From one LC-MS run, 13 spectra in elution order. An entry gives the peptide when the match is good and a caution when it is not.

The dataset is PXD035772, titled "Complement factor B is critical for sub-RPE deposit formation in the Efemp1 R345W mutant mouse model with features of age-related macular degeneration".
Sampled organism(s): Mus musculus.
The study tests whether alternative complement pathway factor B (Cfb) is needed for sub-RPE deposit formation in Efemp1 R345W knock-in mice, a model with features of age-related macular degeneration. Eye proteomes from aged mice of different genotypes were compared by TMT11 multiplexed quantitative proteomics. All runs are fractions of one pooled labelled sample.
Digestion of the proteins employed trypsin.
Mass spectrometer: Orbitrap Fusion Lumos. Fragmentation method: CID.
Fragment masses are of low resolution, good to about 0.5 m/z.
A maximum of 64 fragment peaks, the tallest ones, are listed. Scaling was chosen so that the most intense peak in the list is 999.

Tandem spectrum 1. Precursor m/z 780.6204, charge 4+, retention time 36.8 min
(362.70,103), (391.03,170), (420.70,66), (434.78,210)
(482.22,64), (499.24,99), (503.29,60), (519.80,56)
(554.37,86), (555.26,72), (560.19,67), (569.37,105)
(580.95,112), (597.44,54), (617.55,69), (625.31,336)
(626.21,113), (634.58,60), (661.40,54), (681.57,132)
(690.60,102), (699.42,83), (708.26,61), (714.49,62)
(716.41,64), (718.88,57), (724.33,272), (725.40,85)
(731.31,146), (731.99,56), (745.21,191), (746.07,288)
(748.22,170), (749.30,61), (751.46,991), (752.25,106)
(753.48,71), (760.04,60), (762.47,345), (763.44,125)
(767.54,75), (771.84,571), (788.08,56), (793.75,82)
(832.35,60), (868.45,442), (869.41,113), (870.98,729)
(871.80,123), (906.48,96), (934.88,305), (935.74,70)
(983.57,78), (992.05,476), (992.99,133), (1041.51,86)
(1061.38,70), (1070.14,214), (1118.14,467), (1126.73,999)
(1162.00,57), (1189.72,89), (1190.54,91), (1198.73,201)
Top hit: (tmt)-GPP(ox)GAVGSP(ox)GVNGAP(ox)GEAGRDGNP(ox)GSDGPP(ox)GR, 30% or (tmt)-GPP(ox)GAVGSP(ox)GVNGAPGEAGRDGNP(ox)GSDGP(ox)P(ox)GR, 5%
Localization is not certain.
Observed mass: 3118.452 Da
Peak identities (first sequence): y(5)+ 499.24, y(18)++ 870.98, y(18)+++ 580.95, y(19)++ 906.48, y(20)++ 934.88, y(21)++ 992.05, y(22)++ 1041.51, y(23)++ 1070.14, y(24)++ 1126.73, y(24)+++ 751.46, y(26)++ 1198.73, b(4)+ 554.37, b(5)+ 625.31, b(6)+ 724.33, b(8)+ 868.45, y(5)-NH3+ 482.22, y(26)-H2O++ 1189.72, b(5)+ 13C 626.21, b(6)+ 13C 725.40, b(8)+ 13C 869.41

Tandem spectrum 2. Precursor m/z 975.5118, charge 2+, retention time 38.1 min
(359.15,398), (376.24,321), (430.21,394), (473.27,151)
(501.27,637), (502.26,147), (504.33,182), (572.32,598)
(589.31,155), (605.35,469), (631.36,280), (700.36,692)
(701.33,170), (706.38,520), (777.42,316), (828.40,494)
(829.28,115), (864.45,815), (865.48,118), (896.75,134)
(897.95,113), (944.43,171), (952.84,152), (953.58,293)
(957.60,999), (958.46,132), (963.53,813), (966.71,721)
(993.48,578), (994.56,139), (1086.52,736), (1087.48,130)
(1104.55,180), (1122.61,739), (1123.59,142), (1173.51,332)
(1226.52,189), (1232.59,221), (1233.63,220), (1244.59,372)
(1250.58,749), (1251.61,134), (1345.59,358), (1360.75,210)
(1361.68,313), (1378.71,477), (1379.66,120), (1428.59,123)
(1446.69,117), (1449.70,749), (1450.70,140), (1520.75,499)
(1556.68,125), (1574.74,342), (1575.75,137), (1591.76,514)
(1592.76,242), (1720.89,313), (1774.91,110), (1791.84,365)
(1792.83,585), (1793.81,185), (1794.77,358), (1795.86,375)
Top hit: (tmt)-EAAAQQQ(deam)ESATTQK(tmt), 95%
Share of listed intensity explained: 78% | Cleavages seen: 13 of 13 | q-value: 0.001 | Protein's organism: Mus musculus | Observed mass: 1949.009 Da | Stretches of unproven order: none
Peak identities: y(1)+ 376.24, y(2)+ 504.33, y(3)+ 605.35, y(4)+ 706.38, y(5)+ 777.42, y(6)+ 864.45, y(7)+ 993.48, y(8)+ 1122.61, y(9)+ 1250.58, y(10)+ 1378.71, y(11)+ 1449.70, y(12)+ 1520.75, y(13)+ 1591.76, b(1)+ 359.15, b(2)+ 430.21, b(3)+ 501.27, b(4)+ 572.32, b(5)+ 700.36, b(6)+ 828.40, b(7)+ 957.60, b(8)+ 1086.52, b(9)+ 1173.51, b(10)+ 1244.59, b(11)+ 1345.59, b(12)+ 1446.69, b(13)+ 1574.74, y(8)-H2O+ 1104.55, y(9)-H2O+ 1232.59, y(10)-H2O+ 1360.75, b(10)-H2O+ 1226.52, b(12)-H2O+ 1428.59, b(13)-H2O+ 1556.68, a(3)+ 473.27, precursor-H2O++ 966.71, b(3)+ 13C 502.26, b(5)+ 13C 701.33, b(6)+ 13C 829.28, y(6)+ 13C 865.48, b(7)+ 13C 958.46, y(7)+ 13C 994.56, b(8)+ 13C 1087.48, y(8)+ 13C 1123.59, y(9)+ 13C 1251.61, y(10)+ 13C 1379.66, y(11)+ 13C 1450.70, b(13)+ 13C 1575.75, y(13)+ 13C 1592.76

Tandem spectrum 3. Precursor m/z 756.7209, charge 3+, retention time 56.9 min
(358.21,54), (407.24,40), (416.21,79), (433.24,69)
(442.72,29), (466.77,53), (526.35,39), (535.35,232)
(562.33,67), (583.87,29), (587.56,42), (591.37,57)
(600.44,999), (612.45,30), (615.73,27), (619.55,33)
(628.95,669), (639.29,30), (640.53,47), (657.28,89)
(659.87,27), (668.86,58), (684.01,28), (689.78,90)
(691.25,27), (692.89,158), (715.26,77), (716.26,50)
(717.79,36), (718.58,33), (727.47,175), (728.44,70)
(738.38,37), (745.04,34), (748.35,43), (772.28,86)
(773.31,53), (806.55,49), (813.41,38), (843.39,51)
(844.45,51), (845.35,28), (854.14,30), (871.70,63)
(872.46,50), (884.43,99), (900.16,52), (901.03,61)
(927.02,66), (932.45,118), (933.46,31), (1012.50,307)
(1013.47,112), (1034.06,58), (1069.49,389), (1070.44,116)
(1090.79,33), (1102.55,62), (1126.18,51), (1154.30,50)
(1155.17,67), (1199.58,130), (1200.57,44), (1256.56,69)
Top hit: (tmt)-GEPGSVGAQGPP(ox)GPSGEEGK(tmt), 75%
Observed mass: 2267.141 Da
Peak identities: y(2)+ 433.24, y(3)+ 562.33, y(4)+ 691.25, y(5)+ 748.35, y(7)+ 932.45, y(9)+ 1102.55, y(10)+ 1199.58, y(10)++ 600.44, y(11)+ 1256.56, y(11)++ 628.95, y(12)++ 692.89, y(15)++ 806.55, y(18)++ 927.02, b(5)+ 657.28, b(7)+ 813.41, b(8)+ 884.43, b(9)+ 1012.50, b(10)+ 1069.49, b(10)++ 535.35, b(11)++ 583.87, b(13)++ 668.86, y(1)-H2O+ 358.21, b(5)-H2O+ 639.29, b(6)-H2O+ 738.38, y(7)+ 13C 933.46, b(9)+ 13C 1013.47, b(10)+ 13C 1070.44, y(10)+ 13C 1200.57

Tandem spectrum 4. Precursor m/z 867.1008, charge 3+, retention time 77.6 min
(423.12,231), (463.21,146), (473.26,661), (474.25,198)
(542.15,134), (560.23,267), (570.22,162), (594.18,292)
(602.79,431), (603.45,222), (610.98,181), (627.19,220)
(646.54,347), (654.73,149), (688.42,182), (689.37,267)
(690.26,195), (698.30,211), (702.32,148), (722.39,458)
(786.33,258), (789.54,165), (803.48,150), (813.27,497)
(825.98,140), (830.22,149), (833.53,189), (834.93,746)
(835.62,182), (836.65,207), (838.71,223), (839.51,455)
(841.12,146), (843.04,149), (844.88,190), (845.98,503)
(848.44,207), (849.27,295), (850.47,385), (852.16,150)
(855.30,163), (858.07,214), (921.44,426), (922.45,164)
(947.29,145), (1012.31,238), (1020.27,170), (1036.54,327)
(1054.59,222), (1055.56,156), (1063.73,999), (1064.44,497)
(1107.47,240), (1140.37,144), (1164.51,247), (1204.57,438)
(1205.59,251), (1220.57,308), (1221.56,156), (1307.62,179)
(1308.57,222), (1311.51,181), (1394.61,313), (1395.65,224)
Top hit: (tmt)-QISGSSTGC(cam)LSSPNASM(ox)QSPK(tmt) selected as M+1, 98%
Share of listed intensity explained: 40% | Cleavages seen: 10 of 20 | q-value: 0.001 | Protein's organism: Mus musculus | Observed mass: 2598.281 Da (M+1 peak) | Stretches of unproven order: Q1-I2, S3-S5, S6-L10, P13-N14, S16-M17, P20-K21
Peak identities: y(2)+ 473.26, y(3)+ 560.23, y(4)+ 688.42, y(6)+ 922.45, y(9)+ 1204.57, y(9)++ 602.79, y(10)++ 646.54, y(19)++ 1064.44, b(5)+ 702.32, b(10)+ 1220.57, b(10)++ 610.98, b(11)+ 1307.62, b(11)++ 654.73, b(12)+ 1394.61, b(12)++ 698.30, b(14)++ 803.48, b(19)++ 1063.73, b(19)-H2O++ 1054.59, y(8)+ or b(9)+ 1107.47, y(2)+ 13C 474.25, y(9)+ 13C 1205.59, b(10)+ 13C 1221.56, b(12)+ 13C 1395.65

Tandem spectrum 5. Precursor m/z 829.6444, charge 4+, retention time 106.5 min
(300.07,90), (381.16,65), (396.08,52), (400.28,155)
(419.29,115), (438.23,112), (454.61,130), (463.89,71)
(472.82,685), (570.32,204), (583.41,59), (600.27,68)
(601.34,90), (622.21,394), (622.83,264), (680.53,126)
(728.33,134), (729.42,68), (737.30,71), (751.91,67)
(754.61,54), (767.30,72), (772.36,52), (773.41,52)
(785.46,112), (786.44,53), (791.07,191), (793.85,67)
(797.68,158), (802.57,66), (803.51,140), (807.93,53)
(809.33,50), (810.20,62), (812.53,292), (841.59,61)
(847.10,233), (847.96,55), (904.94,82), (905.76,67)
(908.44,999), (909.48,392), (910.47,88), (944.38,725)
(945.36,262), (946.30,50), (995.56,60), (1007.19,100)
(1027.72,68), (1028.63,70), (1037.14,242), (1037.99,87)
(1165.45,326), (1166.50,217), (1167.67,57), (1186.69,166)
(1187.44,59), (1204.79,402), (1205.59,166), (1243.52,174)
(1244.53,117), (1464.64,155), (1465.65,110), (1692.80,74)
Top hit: not identified
Observed mass: 3314.548 Da

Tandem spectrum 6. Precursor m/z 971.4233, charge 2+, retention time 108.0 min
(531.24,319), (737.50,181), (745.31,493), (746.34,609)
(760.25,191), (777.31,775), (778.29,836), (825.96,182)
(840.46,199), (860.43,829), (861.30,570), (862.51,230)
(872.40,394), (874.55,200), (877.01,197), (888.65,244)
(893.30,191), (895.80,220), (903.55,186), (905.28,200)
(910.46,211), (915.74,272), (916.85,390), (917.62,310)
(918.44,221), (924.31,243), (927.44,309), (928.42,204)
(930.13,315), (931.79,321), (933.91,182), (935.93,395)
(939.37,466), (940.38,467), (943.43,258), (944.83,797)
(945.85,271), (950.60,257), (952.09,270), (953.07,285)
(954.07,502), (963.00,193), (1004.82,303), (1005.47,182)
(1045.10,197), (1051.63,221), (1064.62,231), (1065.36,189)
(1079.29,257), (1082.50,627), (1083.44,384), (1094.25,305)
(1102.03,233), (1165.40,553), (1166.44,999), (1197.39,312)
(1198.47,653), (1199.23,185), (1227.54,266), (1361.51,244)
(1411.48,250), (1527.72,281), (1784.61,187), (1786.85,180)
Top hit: (tmt)-WDVDDW(kyn)DNENSSAR, 40%
Observed mass: 1940.832 Da
Peak identities: y(7)+ 777.31, y(9)+ 1082.50, y(10)+ 1197.39, y(12)+ 1411.48, b(2)+ 531.24, b(4)+ 745.31, b(5)+ 860.43, b(7)+ 1165.40, y(7)-NH3+ 760.25, y(9)-NH3+ 1065.36, b(5)+ 13C 861.30, y(9)+ 13C 1083.44

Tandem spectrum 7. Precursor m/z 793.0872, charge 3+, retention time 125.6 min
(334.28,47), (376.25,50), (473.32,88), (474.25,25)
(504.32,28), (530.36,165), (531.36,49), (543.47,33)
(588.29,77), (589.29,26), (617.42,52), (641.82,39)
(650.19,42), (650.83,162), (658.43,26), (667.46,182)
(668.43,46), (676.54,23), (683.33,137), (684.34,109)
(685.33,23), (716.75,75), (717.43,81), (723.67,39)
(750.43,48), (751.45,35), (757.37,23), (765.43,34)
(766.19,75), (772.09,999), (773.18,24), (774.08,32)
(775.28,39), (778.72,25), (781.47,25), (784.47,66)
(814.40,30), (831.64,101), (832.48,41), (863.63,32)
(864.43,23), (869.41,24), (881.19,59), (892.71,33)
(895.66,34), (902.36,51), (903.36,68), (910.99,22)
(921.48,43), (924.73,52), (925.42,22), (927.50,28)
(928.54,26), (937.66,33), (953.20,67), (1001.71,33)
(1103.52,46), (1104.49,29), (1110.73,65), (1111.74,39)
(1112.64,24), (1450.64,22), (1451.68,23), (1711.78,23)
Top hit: (tmt)-TGAEPTTSEFTVLM(ox)HGPK(tmt), 95%
Share of listed intensity explained: 27% | Cleavages seen: 8 of 17 | Protein's organism: Mus musculus | Observed mass: 2376.240 Da | Specificity: one end was not made by the enzyme | Stretches of unproven order: G2-E4, P5-E9, F10-V12, M14-H15
Peak identities: y(1)+ 376.25, y(2)+ 473.32, y(3)+ 530.36, y(5)+ 814.40, y(6)+ 927.50, y(14)++ 895.66, y(17)+++ 683.33, b(4)+ 588.29, b(9)+ 1103.52, b(12)+ 1450.64, b(16)++ 953.20, b(17)++ 1001.71, b(7)-H2O+ 869.41, y(4)+ or b(11)-H2O++ 667.46, y(2)+ 13C 474.25, y(3)+ 13C 531.36, b(4)+ 13C 589.29, b(9)+ 13C 1104.49, b(12)+ 13C 1451.68

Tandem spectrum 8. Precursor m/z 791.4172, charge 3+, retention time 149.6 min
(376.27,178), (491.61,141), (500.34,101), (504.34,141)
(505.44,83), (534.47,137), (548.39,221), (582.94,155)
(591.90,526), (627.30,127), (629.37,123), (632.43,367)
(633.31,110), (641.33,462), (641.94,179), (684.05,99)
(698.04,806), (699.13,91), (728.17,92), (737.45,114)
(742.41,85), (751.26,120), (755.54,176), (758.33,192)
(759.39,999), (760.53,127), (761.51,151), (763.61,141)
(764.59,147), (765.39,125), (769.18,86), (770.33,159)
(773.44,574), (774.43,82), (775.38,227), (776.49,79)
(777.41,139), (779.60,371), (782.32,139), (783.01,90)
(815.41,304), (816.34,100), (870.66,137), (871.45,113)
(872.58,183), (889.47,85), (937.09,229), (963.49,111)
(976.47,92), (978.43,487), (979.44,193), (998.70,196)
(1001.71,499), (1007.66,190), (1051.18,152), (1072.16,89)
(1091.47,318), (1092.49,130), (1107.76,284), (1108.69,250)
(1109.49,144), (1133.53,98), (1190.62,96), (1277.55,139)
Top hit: (tmt)-IM(ox)SSIGEGIDFSQEQQK(tmt) selected as M+1, 90%
Share of listed intensity explained: 22% | Cleavages seen: 9 of 16 | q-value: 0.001 | Observed mass: 2371.230 Da (M+1 peak) | Stretches of unproven order: I1-I5, G6-E7, G8-I9, D10-F11
Peak identities: y(1)+ 376.27, y(2)+ 504.34, y(3)+ 632.43, y(4)+ 761.51, y(5)+ 889.47, y(6)+ 976.47, b(5)+ 777.41, b(7)+ 963.49, b(9)+ 1133.53, b(14)++ 870.66, b(16)++ 998.70, b(5)-H2O+ 759.39, y(3)+ 13C 633.31, b(5)-H2O+ 13C 760.53

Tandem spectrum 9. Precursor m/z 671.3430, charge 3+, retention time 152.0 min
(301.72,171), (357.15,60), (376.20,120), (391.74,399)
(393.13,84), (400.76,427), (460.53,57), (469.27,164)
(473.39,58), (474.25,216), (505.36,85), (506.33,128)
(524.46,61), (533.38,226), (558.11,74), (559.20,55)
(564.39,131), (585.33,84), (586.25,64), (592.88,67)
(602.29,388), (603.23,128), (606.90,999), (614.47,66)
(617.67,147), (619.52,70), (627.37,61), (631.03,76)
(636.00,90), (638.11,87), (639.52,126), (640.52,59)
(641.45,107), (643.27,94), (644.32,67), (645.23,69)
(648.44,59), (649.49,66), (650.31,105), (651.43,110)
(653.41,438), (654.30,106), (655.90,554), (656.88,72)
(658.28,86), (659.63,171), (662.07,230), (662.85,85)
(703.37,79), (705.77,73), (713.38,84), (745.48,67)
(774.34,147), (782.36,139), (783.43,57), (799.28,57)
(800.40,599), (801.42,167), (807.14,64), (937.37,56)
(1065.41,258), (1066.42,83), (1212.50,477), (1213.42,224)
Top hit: (tmt)-GDGPW(diox)YQFPTPEK(tmt), 85%
Share of listed intensity explained: 53% | Cleavages seen: 8 of 12 | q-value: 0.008 | Protein's organism: Mus musculus | Observed mass: 2011.007 Da | Stretches of unproven order: G1-W5
Peak identities: y(1)+ 376.20, y(2)+ 505.36, y(3)+ 602.29, y(3)++ 301.72, y(4)+ 703.37, y(5)+ 800.40, y(5)++ 400.76, y(6)++ 474.25, b(5)+ 774.34, b(6)+ 937.37, b(6)++ 469.27, b(7)+ 1065.41, b(7)++ 533.38, b(8)+ 1212.50, b(8)++ 606.90, b(10)++ 705.77, y(3)-NH3+ 585.33, y(5)-H2O+ 782.36, b(11)-H2O++ 745.48, y(3)+ 13C 603.23, y(5)+ 13C 801.42, b(7)+ 13C 1066.42, b(8)+ 13C 1213.42

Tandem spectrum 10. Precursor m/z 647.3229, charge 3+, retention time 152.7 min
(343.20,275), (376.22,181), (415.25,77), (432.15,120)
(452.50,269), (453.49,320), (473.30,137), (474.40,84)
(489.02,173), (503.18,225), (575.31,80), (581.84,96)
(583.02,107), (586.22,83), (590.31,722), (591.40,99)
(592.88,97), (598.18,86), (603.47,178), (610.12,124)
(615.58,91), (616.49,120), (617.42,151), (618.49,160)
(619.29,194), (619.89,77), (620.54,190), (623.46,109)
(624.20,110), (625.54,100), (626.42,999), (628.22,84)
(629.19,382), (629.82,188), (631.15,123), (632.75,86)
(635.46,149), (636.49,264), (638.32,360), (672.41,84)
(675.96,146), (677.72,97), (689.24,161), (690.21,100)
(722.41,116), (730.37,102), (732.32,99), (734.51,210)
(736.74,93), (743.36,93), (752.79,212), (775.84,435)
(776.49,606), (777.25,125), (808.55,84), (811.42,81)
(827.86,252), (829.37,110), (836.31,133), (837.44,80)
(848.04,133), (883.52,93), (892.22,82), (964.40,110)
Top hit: (tmt)-IPGNW(diox)FQM(ox)VSAQER, 85%
Share of listed intensity explained: 31% | Cleavages seen: 10 of 13 | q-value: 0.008 | Protein's organism: Mus musculus | Observed mass: 1938.947 Da | Stretches of unproven order: P2-G3, N4-W5, Q12-E13
Peak identities: y(3)+ 432.15, y(4)+ 503.18, y(5)+ 590.31, y(6)+ 689.24, y(7)+ 836.31, y(8)+ 964.40, y(11)++ 722.41, b(1)+ 343.20, b(5)+ 829.37, b(8)++ 626.42, b(9)++ 675.96, b(13)++ 883.52, b(5)-H2O+ 811.42, y(5)+ 13C 591.40, y(7)+ 13C 837.44

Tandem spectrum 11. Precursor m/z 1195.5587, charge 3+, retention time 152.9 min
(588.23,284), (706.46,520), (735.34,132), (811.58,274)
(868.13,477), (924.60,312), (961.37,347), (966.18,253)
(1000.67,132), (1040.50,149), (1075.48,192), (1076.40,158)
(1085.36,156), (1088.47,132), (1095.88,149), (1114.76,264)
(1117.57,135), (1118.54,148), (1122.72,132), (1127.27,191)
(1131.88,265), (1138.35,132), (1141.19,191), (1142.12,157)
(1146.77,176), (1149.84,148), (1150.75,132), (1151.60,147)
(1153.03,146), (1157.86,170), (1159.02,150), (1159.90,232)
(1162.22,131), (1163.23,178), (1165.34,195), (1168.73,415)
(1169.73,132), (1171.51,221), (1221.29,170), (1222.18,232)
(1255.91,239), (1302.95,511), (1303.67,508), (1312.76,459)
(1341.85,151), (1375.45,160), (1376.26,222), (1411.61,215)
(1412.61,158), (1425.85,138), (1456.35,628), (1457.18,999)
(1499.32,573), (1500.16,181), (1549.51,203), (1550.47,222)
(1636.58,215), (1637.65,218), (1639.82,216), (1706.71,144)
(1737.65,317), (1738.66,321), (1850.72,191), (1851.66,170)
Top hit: (tmt)-DQDFPAHENQPLLLTSGC(cam)QENPQEW(diox)VDR, 80%
Observed mass: 3583.654 Da
Peak identities: y(7)+ 961.37, y(8)+ 1075.48, y(12)+ 1549.51, y(13)+ 1636.58, y(14)+ 1737.65, y(15)+ 1850.72, y(22)++ 1341.85, y(24)++ 1425.85, y(25)++ 1499.32, b(3)+ 588.23, b(4)+ 735.34, b(7)+ 1040.50, b(10)+ 1411.61, b(10)++ 706.46, b(12)++ 811.58, b(13)++ 868.13, b(14)++ 924.60, b(18)++ 1127.27, b(20)++ 1255.91, b(21)++ 1312.76, b(15)-H2O++ 966.18, b(21)-H2O++ 1303.67, y(19)++ or b(8)-H2O+ 1151.60, y(8)+ 13C 1076.40, b(10)+ 13C 1412.61, y(12)+ 13C 1550.47, y(13)+ 13C 1637.65, y(14)+ 13C 1738.66, y(15)+ 13C 1851.66

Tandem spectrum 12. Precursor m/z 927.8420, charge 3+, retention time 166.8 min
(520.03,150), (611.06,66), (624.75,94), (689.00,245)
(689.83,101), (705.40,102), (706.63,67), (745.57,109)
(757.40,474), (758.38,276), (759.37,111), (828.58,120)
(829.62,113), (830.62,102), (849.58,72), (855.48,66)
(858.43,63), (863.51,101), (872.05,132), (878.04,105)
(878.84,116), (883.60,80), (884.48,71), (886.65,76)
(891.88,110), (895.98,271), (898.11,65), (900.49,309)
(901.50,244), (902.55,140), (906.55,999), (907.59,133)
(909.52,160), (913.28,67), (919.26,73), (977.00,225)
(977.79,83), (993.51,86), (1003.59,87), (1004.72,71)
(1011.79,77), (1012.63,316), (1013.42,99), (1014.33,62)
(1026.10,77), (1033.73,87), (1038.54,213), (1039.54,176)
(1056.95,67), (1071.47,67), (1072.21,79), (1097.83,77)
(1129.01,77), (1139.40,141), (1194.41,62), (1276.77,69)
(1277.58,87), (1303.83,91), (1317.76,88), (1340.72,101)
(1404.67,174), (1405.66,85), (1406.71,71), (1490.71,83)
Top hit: (tmt)-TVFQPVHPIQPIQM(ox)PAFTTVQR selected as M+1, 80% or (tmt)-TVFQPVHPIQP(ox)IQMPAFTTVQR selected as M+1, 5%
Localization is not certain.
Protein's organism: Mus musculus | Observed mass: 2780.504 Da (M+1 peak)
Peak identities (first sequence): y(8)+ 919.26, y(10)+ 1194.41, y(12)+ 1404.67, y(15)++ 872.05, b(4)+ 705.40, b(7)++ 520.03, b(9)++ 624.75, b(10)++ 689.00, b(18)++ 1139.40, b(21)++ 1303.83, b(7)+ or y(18)++ 1038.54, y(12)+ 13C 1405.66

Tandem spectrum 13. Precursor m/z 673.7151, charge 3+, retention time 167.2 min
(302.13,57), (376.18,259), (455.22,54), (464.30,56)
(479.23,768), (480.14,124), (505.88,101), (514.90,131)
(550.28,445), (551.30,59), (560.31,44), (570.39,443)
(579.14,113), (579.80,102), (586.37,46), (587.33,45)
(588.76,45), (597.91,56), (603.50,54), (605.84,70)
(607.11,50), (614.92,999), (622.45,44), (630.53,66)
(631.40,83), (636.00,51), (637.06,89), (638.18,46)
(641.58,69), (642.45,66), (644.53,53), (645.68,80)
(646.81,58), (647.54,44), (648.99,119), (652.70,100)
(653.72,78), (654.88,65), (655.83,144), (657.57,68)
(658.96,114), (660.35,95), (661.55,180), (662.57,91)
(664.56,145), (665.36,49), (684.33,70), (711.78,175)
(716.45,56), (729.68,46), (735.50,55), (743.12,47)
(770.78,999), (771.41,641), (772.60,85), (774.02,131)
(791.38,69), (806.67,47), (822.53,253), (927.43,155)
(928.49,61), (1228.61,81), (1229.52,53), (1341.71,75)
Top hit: (tmt)-VNQIGSVTEAIQACK(tmt), 99%
Share of listed intensity explained: 61% | Cleavages seen: 9 of 14 | Protein's organism: Mus musculus | Observed mass: 2018.123 Da | Stretches of unproven order: V1-I4, G5-V7
Peak identities: y(1)+ 376.18, y(2)+ 479.23, y(3)+ 550.28, y(5)+ 791.38, b(4)+ 684.33, b(7)+ 927.43, b(7)++ 464.30, b(8)++ 514.90, b(9)++ 579.14, b(10)+ 1228.61, b(10)++ 614.92, b(11)+ 1341.71, b(12)++ 735.50, b(13)++ 770.78, b(14)++ 822.53, y(4)-H2O+ 660.35, b(7)-H2O++ 455.22, b(8)-H2O++ 505.88, b(9)-H2O++ 570.39, b(10)-H2O++ 605.84, y(2)+ 13C 480.14, y(3)+ 13C 551.30, b(7)+ 13C 928.49, b(10)+ 13C 1229.52